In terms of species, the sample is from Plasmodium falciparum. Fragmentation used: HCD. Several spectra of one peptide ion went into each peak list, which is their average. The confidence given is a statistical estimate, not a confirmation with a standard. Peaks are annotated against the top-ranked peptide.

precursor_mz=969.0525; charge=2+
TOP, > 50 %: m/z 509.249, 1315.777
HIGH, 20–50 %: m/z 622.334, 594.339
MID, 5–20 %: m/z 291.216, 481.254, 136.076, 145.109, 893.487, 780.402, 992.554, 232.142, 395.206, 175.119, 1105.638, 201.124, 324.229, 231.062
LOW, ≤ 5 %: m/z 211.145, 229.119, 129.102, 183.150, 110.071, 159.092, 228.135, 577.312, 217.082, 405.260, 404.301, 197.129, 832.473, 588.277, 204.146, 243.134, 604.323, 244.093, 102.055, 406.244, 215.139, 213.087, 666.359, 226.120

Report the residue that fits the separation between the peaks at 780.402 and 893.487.
The gap amounts to 113.085; the matching residue is leucine or isoleucine (L/I) at residue mass 113.084.

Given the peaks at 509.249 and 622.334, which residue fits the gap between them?
Gap 113.085: leucine or isoleucine (L/I), residue mass 113.084.

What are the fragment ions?
y1 175.12, y6 666.36, y8 780.40, y9 893.49, y10 992.55, y11 1105.64, y13 1315.78, b1 232.14, b2 395.21, b3 509.25, b4 622.33, b6 832.47, b4-H2O 604.32, a1 204.15, a3 481.25, a4 594.34, int(IP-CO) 183.15, int(TI-H2O) 197.13, int(IP) 211.15, int(TI) 215.14, int(NI) 228.14, int(IPL) 324.23, immonium Y 136.08, tag ion 145.11

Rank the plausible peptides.
(itraq4)-SYNIPLLVLGGGGYTIR
Assignment confidence: 99%

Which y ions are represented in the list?
y1, y6, y8, y9, y10, y11 and y13.

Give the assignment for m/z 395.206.
m/z 395.206 is identified as b2, representing the first 2 residues (SY), charge 1+.

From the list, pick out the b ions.
b1, b2, b3, b4 and b6.